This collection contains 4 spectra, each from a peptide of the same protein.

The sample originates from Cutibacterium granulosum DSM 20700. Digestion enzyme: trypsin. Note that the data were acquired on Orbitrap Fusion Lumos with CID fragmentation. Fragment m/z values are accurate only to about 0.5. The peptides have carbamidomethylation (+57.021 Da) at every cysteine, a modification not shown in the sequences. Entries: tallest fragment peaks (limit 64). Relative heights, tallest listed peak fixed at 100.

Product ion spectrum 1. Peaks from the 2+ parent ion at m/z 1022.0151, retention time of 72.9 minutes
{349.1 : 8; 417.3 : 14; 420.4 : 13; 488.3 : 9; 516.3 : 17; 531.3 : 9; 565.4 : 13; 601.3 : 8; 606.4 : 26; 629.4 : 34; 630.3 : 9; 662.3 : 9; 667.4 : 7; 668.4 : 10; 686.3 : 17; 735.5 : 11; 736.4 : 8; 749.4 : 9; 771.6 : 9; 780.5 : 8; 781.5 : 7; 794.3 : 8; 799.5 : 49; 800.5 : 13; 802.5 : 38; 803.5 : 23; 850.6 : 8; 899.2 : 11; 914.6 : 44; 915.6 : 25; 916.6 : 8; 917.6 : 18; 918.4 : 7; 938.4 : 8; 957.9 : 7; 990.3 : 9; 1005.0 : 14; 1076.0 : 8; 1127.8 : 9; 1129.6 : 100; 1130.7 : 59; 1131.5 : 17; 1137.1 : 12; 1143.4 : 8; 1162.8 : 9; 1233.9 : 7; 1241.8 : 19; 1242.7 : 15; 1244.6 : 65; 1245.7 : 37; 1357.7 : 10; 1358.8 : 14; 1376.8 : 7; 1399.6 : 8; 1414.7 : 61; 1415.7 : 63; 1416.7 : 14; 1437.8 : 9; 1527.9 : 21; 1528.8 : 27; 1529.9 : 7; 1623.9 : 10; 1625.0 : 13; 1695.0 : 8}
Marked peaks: 420.4 [y4], 606.4 [y5 +W], 802.5 [y7 +PV], 917.6 [y8 +D], 1129.6 [y10 +PD], 565.4 [y10++], 1244.6 [y11 +D], 1357.7 [y12 +L], 1414.7 [y13 +G], 1527.9 [y14 +L], 899.2 [y17++ +LGV], 417.3 [b4], 516.3 [b5 +V], 629.4 [b6 +L], 686.3 [b7 +G], 799.5 [b8 +L], 914.6 [b9 +D], 1241.8 [b12 +PDD], 1437.8 [b14 +PV], 1623.9 [b15 +W], 1695.0 [b16 +A], 668.4 [b7-H2O], 488.3 [a5], 771.6 [a8], 630.3 [b6 13C], 800.5 [b8 13C], 803.5 [y7 13C], 915.6 [b9 13C], 918.4 [y8 13C], 1130.7 [y10 13C], 1242.7 [b12 13C], 1245.7 [y11 13C], 1415.7 [y13 13C]
Possible peptides:
1. VM(+15.99)LGVLGLDPDDPVWASSR, probability 99%

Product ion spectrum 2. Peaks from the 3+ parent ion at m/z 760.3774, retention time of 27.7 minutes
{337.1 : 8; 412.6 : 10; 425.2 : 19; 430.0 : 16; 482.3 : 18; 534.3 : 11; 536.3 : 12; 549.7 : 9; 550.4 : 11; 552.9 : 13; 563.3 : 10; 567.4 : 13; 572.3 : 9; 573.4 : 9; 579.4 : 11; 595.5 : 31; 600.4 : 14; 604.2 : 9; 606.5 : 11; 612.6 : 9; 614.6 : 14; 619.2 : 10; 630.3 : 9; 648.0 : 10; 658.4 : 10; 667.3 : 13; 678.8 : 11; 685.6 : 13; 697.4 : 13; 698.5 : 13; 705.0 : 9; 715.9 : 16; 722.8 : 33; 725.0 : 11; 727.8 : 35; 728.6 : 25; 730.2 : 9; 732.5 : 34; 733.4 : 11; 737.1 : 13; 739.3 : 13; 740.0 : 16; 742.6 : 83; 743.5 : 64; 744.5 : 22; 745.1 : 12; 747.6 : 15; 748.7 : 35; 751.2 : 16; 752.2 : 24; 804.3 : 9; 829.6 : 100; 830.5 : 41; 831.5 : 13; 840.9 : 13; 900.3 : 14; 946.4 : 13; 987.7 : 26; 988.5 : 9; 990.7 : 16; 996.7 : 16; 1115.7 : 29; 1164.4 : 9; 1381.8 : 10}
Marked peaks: 425.2 [y3 +HIR], 482.3 [y4 +G], 595.5 [y5 +L], 732.5 [y6 +H], 829.6 [y7 +P], 987.7 [y9 +SA], 1115.7 [y10 +Q], 658.4 [y12++ +TV], 840.9 [y15++ +CGM(+15.99)], 606.5 [y16+++ +H], 990.7 [y17++ +Y], 727.8 [y19+++ +SI], 600.4 [b5], 1164.4 [b10], 619.2 [b17+++], 996.7 [b18++ +H], 946.4 [b8-H2O], 733.4 [y6 13C], 830.5 [y7 13C], 988.5 [y9 13C]
Possible peptides:
1. VSIYHCGM(+15.99)TVQSAPHLGHIR, probability 99%

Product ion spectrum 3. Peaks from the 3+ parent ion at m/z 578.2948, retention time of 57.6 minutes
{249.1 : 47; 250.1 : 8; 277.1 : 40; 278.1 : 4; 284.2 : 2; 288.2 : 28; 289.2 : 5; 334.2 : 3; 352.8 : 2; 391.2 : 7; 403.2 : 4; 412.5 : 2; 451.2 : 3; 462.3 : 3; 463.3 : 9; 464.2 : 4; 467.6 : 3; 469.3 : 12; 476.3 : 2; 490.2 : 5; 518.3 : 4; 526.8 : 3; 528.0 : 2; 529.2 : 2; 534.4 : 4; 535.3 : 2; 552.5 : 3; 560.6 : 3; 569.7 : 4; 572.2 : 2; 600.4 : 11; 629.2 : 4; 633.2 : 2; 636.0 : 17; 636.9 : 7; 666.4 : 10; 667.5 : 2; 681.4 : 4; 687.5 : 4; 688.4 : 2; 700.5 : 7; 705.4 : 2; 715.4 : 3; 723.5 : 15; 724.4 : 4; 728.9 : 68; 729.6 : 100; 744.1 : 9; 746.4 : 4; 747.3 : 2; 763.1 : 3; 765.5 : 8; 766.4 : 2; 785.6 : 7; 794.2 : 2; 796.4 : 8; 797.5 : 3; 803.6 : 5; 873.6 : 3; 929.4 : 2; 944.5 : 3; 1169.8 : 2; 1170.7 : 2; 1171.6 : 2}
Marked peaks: 288.2 [y2 +LR], 403.2 [y3 +D], 687.5 [y7], 469.3 [y9++ +IH], 526.8 [y10++ +D], 636.0 [y12++ +AF], 700.5 [y13++ +E], 728.9 [y14++ +G], 785.6 [y15++ +L], 277.1 [b2 +YL], 334.2 [b3 +G], 463.3 [b4 +E], 534.4 [b5 +A], 681.4 [b6 +F], 796.4 [b7 +D], 552.5 [b10++ +IHG], 723.5 [b14++], 249.1 [a2], 600.4 [y11++ or b12-H2O++], 464.2 [b4 13C], 688.4 [y7 13C], 797.5 [b7 13C]
Possible peptides:
1. YLGEAFDIHGGGIDLR, probability 99%

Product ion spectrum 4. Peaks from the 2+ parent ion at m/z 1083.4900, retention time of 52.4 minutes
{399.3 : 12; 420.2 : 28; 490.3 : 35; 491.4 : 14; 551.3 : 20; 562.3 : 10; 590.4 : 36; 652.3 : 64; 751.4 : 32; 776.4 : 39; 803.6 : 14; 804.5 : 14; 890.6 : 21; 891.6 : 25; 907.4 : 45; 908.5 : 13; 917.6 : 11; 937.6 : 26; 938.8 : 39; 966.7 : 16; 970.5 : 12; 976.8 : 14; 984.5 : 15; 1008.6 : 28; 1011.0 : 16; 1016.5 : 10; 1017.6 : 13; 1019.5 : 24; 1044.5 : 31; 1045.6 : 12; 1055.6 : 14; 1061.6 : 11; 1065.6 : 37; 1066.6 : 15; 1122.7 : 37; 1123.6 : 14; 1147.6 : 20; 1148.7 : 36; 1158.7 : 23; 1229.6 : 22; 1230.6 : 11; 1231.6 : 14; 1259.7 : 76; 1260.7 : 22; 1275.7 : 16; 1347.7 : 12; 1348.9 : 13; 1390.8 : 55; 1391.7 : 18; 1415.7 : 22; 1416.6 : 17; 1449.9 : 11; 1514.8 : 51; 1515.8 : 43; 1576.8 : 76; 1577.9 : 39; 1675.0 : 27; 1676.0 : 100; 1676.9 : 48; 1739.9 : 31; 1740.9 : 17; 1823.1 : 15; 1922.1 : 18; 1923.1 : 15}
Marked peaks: 420.2 [y4], 551.3 [y5 +M], 652.3 [y6 +T], 751.4 [y7 +V], 937.6 [y8 +W], 1008.6 [y9 +A], 1122.7 [y10 +N], 1259.7 [y11 +H], 1390.8 [y12 +M], 1576.8 [y13 +W], 1739.9 [y14 +Y], 938.8 [y15++ +H], 590.4 [b5], 776.4 [b6 +W], 907.4 [b7 +M], 1044.5 [b8 +H], 1158.7 [b9 +N], 1229.6 [b10 +A], 1415.7 [b11 +W], 1514.8 [b12 +V], 917.6 [b15++ +TMS], 399.3 [a4], 562.3 [a5], 1016.5 [a8], 908.5 [b7 13C], 1045.6 [b8 13C], 1123.6 [y10 13C], 1230.6 [b10 13C], 1260.7 [y11 13C], 1391.7 [y12 13C], 1416.6 [b11 13C], 1515.8 [b12 13C], 1577.9 [y13 13C], 1740.9 [y14 13C]
Possible peptides:
1. AFAHYWMHNAWVTMSGEK, probability 99%

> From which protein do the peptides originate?
Cysteine--tRNA ligase (cysS, U1GFK1).

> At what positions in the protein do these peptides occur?
VSIYHCGMTVQSAPHLGHIR (24-43), YLGEAFDIHGGGIDLR (221-236), AFAHYWMHNAWVTMSGEK (253-270), VMLGVLGLDPDDPVWASSR (408-426).

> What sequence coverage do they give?
73 out of 486 residues (15%).